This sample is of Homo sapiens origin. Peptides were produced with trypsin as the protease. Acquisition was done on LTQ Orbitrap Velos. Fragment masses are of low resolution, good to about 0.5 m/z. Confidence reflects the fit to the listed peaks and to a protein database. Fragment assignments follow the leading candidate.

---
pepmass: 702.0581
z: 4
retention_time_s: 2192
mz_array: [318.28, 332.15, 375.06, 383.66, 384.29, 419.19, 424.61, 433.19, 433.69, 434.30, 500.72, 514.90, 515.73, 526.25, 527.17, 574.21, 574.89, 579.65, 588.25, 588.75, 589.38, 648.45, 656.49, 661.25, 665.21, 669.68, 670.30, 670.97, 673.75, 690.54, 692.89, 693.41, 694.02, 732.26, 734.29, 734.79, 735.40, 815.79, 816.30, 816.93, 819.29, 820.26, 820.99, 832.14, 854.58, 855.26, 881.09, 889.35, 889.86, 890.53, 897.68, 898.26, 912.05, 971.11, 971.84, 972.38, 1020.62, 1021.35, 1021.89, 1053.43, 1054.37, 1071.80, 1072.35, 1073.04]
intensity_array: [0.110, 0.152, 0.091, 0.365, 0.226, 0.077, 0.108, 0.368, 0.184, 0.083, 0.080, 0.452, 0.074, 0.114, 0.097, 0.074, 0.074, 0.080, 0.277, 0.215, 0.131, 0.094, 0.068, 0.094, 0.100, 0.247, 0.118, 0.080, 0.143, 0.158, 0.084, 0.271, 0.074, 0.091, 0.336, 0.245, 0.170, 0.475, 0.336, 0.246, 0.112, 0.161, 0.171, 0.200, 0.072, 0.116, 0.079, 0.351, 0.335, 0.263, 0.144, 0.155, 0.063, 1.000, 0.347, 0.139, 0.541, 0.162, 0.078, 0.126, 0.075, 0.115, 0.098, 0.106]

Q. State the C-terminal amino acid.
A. R, arginine.

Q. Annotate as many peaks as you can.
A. y6 732.26; y7 +S 819.29; y9 +SF 1053.43; y11^2 +EI 648.45; y13^2 +GD 734.29; y14^2 +Y 815.79; y15^2 +F 889.35; y16^2 +Y 971.11; y17^2 +V 1020.62; y18^2 +C 1071.80; b5 526.25; b6^2 +H 332.15; b7^2 +C 383.66; b8^2 +V 433.19; b9^2 +Y 514.90; b10^2 +F 588.25; b14^2 820.26; y9+i 1054.37

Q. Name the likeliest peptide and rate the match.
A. {"SRPANHCVYFYGDEISFSCHETSR": "almost certain, 99%"}

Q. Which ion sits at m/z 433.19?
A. Identity of m/z 433.19: b8^2 - the first 8 residues (SRPANHCV), charge 2+.